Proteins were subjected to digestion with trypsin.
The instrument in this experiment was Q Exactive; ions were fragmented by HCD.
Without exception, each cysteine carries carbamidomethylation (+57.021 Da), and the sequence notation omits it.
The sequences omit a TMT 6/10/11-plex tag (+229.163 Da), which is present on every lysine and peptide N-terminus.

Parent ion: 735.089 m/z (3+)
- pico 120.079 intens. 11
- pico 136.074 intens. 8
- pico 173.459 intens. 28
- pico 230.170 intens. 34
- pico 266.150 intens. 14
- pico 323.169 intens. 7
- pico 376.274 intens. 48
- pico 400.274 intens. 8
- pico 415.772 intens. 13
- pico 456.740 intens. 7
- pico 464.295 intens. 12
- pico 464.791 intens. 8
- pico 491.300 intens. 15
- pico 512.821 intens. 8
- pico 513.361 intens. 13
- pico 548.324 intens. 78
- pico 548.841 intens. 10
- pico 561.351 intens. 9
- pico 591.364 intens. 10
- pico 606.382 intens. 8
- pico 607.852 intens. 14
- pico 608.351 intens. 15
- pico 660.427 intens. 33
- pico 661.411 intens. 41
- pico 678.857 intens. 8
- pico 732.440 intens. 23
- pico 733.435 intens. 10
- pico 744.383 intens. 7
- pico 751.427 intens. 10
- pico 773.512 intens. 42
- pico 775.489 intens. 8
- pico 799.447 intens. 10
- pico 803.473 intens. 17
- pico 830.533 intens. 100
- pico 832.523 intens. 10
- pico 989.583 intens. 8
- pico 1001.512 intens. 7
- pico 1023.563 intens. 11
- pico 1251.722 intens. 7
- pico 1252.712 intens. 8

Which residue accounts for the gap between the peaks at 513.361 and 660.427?
Gap 147.066: phenylalanine (F), residue mass 147.068.

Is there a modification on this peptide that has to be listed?
No, there is none to report.

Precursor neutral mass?
2202.245 Da, which is the difference m/z − 1.00728 multiplied by 3.

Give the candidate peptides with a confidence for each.
GIIFLGPPASSMAALGDK
ID confidence: 99%
Other contenders: none

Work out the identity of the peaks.
120.079 (imm. F), 230.170 (cleaved tag), 266.150 (y(3)-NH3++), 323.169 (internal GPPA), 376.274 (y(1)), 400.274 (b(2)), 491.300 (y(2)), 513.361 (b(3)), 548.324 (y(3)), 660.427 (b(4)), 661.411 (y(4)), 678.857 (y(12)-NH3++), 732.440 (y(5)), 773.512 (b(5)), 803.473 (y(6)), 830.533 (b(6)), 1251.722 (b(11)-H2O)